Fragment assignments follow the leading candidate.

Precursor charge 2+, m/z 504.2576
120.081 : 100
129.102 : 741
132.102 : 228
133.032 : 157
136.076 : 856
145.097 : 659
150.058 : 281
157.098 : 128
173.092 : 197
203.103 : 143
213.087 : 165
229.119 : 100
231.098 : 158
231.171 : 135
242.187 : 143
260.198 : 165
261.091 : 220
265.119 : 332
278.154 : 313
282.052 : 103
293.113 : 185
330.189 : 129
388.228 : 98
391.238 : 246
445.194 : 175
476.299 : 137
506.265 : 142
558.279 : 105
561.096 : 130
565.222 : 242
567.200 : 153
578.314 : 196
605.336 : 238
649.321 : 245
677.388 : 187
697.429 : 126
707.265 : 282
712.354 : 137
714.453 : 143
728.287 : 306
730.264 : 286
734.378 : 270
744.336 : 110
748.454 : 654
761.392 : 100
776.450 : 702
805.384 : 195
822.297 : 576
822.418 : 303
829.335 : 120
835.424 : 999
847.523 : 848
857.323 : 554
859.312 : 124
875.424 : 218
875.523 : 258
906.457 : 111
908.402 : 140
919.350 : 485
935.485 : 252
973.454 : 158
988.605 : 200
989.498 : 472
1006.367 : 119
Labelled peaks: 150.058: y1 +M, 278.154: y2 +K, 391.238: y3 +I, 506.265: y4 +D, 605.336: y5 +V, 734.378: y6 +E, 835.424: y7 +T, 906.457: y8 +A, 173.092: b2 +TA, 712.354: b7-H2O, 145.097: a2, 445.194: int(TEVD)
Possible identities:
1. TATEVDIKM: 0.99
Mods: none
Share of listed intensity explained: 22%
Bonds covered: 8 of 8
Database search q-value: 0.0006
Protein's organism: Homo sapiens
Observed mass: 1006.501 Da

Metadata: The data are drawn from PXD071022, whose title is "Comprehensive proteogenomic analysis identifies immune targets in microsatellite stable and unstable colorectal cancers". The sample is from Homo sapiens. Experimental condition: material: primary tumor tissue (large intestine); clinical group: colorectal adenocarcinoma; extract: HLA class I peptides (W6/32 immunoprecipitation). Enzyme field: none; sample not digested. Spectra from Orbitrap Ascend.